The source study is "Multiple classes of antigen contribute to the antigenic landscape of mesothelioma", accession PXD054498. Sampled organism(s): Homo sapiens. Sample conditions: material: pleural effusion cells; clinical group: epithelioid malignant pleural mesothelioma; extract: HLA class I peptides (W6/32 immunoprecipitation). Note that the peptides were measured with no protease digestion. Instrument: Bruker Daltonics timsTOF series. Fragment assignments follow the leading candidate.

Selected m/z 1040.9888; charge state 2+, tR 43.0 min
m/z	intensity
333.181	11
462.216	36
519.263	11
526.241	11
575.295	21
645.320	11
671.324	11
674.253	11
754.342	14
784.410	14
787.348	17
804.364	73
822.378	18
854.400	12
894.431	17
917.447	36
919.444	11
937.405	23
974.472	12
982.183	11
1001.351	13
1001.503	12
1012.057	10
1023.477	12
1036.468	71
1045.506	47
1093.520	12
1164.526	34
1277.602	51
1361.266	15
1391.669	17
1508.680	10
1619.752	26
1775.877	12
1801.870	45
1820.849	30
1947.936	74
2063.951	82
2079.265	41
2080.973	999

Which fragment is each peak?
mz,ion
333.181,b3
462.216,y4
519.263,b4
575.295,y5
787.348,y7-NH3
804.364,y7
822.378,b7
917.447,y8
937.405,b8
974.472,b17^2
1036.468,b9
1045.506,y9
1164.526,b10
1277.602,b11
1391.669,b12
1619.752,b14
1801.870,b16-H2O
1947.936,b17
2080.973,precursor

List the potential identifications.
FGKWSTDDVQINDISLQD (confident)

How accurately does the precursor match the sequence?
The calculated m/z equals 1040.9947; accordingly, the error equals -5.7 ppm.

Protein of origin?
Small ribosomal subunit protein uS7 (RPS5, P46782), residues 20 to 37.

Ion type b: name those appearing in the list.
b3, b4, b7, b8, b9, b10, b11, b12, b14 and b17.

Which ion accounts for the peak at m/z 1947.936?
At m/z 1947.936: b17, corresponding to the first 17 residues (FGKWSTDDVQINDISLQ), charge 1+.